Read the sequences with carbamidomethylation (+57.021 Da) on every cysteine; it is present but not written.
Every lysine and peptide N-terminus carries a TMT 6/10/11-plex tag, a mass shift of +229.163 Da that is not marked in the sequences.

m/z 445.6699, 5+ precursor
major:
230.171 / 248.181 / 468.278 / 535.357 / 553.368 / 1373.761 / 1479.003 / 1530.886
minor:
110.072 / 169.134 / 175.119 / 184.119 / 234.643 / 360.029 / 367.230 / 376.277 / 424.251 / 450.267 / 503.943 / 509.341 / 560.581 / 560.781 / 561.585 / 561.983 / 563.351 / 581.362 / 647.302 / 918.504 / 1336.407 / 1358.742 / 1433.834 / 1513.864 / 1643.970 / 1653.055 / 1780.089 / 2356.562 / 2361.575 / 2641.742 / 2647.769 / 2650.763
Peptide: HTIIPAKSPEKCR
ID confidence: very strong, 99%
Could also be: none
Molecular formula: C90[13C]12H173N24[15N]3O25S
Bond coverage: 7 of 12
Protein match: Myoferlin (MYOF, Q9NZM1)
Residues: 1908-1920
Organism: Homo sapiens
Order taken from the database: A6-S8, P9-C12
Interpreted peaks: 175.119 = y1 +R; 918.504 = y5; 1433.834 = y8 +AKS; 1530.886 = y9 +P; 1643.970 = y10 +I; 367.230 = b1 +H; 184.119 = b1++; 468.278 = b2 +T; 234.643 = b2++; 581.362 = b3 +I; 1513.864 = y9-NH3; 450.267 = b2-H2O; 563.351 = b3-H2O; 553.368 = a3; 110.072 = immonium H; 230.171 = whole tag

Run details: organism=Homo sapiens. For digestion, trypsin was used. Spectra from Q Exactive HF-X. The peak lists were processed by MaxQuant, which moves fragments of known charge to their 1+ m/z.